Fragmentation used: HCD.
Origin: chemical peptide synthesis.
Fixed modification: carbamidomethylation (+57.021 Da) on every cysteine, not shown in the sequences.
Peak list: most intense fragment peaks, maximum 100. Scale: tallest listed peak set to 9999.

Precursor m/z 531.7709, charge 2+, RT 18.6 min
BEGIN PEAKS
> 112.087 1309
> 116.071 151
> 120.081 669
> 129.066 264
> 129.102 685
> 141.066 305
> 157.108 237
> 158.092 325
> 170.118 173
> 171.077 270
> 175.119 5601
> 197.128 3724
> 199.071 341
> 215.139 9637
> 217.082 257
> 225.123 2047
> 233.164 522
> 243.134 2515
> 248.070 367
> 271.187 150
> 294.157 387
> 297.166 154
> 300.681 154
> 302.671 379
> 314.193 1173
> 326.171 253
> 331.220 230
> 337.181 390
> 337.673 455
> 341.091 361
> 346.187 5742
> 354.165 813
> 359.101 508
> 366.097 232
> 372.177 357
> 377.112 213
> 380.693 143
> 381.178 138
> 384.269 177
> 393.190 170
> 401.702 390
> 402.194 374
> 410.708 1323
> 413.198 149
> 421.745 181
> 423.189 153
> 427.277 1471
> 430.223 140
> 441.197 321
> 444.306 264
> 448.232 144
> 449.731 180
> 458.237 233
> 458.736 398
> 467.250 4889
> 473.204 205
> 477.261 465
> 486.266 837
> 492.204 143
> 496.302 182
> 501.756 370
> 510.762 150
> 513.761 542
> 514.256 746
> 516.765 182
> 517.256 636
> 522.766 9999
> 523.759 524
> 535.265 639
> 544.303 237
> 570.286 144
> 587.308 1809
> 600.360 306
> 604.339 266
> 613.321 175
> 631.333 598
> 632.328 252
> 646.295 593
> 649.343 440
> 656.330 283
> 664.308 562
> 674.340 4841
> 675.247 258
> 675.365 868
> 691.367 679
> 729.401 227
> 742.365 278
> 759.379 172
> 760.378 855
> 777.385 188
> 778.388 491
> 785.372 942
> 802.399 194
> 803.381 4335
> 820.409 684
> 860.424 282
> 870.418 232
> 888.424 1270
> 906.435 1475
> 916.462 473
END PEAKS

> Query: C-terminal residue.
R, arginine.

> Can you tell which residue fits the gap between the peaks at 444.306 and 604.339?
The residue mass of cysteine (C) with carbamidomethylation is 160.031, which matches the gap of 160.033.

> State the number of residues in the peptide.
8 amino acid residues.

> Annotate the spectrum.
y1 +R at 175.119; y2 +R at 331.220; y3 +L at 444.306; y4 +C at 604.339; y4++ at 302.671; y5 +S at 691.367; y5++ at 346.187; y6 +E at 820.409; y6++ at 410.708; y7++ +L at 467.250; b2 +EL at 243.134; b3 +E at 372.177; b7 at 888.424; y1-H2O at 157.108; y1-NH3 at 158.092; y2-NH3 at 314.193; y3-NH3 at 427.277; y4-NH3 at 587.308; y4-NH3++ at 294.157; y5-NH3 at 674.340; y5-H2O++ at 337.181; y5-NH3++ at 337.673; y6-H2O at 802.399; y6-NH3 at 803.381; y6-H2O++ at 401.702; y6-NH3++ at 402.194; y7-NH3 at 916.462; y7-NH3++ at 458.736; b2-H2O at 225.123; b3-H2O at 354.165; b4-H2O at 441.197; b7-H2O at 870.418; a2 at 215.139; a7 at 860.424; prec-H2O++ at 522.766; internal-ES-H2O at 199.071; internal-ES at 217.082; internal-SC at 248.070; internal-ESC-H2O at 359.101; internal-ESC at 377.112; internal-CLR at 430.223; internal-SCLR at 517.256; R-NH3 immonium at 112.087

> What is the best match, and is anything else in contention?
ELESCLRR - 0.99

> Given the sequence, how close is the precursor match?
The calculated m/z is 531.7717, so the error is -1.4 ppm.

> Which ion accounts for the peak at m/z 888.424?
The ion observed at m/z 888.424 is b7. It represents the first 7 residues (ELESCLR), charge 1+.